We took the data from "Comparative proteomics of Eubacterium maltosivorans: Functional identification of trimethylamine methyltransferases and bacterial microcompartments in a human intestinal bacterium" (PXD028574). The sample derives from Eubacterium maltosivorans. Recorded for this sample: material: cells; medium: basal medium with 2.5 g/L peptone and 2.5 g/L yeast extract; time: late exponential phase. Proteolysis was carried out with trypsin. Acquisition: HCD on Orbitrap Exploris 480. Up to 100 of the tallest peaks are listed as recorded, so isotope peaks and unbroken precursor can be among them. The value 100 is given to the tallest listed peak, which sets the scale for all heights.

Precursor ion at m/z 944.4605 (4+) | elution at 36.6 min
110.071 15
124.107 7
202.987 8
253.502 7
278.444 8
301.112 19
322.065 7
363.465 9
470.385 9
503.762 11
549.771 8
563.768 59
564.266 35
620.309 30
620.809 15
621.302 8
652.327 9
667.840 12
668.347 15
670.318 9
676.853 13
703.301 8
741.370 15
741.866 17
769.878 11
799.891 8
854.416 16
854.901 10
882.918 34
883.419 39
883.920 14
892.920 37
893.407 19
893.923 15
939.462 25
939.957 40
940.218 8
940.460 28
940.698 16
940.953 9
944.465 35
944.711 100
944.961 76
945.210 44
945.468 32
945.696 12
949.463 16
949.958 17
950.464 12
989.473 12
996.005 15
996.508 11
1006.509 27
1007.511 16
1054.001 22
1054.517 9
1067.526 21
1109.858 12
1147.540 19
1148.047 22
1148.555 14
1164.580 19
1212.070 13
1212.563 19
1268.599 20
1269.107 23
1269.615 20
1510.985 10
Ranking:
1. DANFKGENIHILEGMDILGGSNDGIGTPEKGFVC[Propionamide]R, less likely
Neutral mass: 3773.813 Da
Marked peaks: 944.711 precursor 4+ iso1, 944.961 precursor 4+ iso2, 563.768 b10 2+, 945.210 precursor 4+ iso3, 939.957 precursor-H2O 4+, 883.419 y17 2+ iso1, 892.920 b16 2+, 944.465 precursor 4+, 564.266 b10 2+ iso1, 882.918 y17 2+, 620.309 b11 2+, 1006.509 y8, 939.462 y18 2+, 1269.107 y24 2+ iso1, 1148.047 y22 2+ iso1, 1054.001 b20-H2O 2+, 1269.615 y24 2+ iso2, 1268.599 y24 2+, 1147.540 y22 2+, 1164.580 y10, 301.112 b3, 1212.563 y23 2+ iso1, 741.866 b13 2+ iso1, 949.958 b17 2+ iso1, 949.463 b17 2+, 1007.511 y8 iso1, 854.416 y16 2+, 668.347 b12-NH3 2+, 741.370 b13 2+, 110.071 imm(H), 996.005 y19 2+, 620.809 b11 2+ iso1, 1148.555 y22 2+ iso2, 883.920 y17 2+ iso2, 1212.070 y23 2+, 676.853 b12 2+, 950.464 b17 2+ iso2, 989.473 b9, 667.840 y12 2+, 1109.858 b32 3+, 769.878 b14 2+, 503.762 y8 2+, 996.508 y19 2+ iso1, 1054.517 b20-NH3 2+, 652.327 y5, 940.218 precursor-NH3 4+